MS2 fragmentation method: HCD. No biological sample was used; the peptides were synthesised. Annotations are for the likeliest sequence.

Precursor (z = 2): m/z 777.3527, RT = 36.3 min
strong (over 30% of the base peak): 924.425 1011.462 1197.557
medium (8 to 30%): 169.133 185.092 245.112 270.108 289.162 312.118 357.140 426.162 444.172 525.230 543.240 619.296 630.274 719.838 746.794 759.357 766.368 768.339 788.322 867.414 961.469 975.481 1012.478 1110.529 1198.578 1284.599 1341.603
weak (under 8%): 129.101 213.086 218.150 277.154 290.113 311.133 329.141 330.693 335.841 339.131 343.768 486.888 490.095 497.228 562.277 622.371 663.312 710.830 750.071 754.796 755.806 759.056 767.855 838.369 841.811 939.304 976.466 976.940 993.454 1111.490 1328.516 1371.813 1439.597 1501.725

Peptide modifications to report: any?
Yes. What should be reported: carbamidomethylation on C12.

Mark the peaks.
{"185.092": "a2+", "213.086": "b2+", "270.108": "b3+", "289.162": "y3+", "339.131": "b4-H2O+", "357.140": "b4+", "426.162": "b5-H2O+", "444.172": "b5+", "497.228": "y10-H2O++", "525.230": "b6-H2O+", "543.240": "b6+", "562.277": "y5+", "619.296": "y6+", "630.274": "b7+", "710.830": "y15-H2O++", "719.838": "y15++", "766.368": "y7+", "768.339": "parent-H2O++", "867.414": "y8+", "924.425": "y9+", "993.454": "y10-H2O+", "1011.462": "y10+", "1110.529": "y11+", "1197.557": "y12+", "1284.599": "y13+", "1341.603": "y14+"}

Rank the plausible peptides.
DPGSSVSGTFGC(+57.02)LGGR (prob. 99%)

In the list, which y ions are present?
y3, y5, y6, y7, y8, y9, y10, y11, y12, y13, y14 and y15.

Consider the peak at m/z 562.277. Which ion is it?
The ion observed at m/z 562.277 is y5+. It represents the last 5 residues (CLGGR), charge 1+.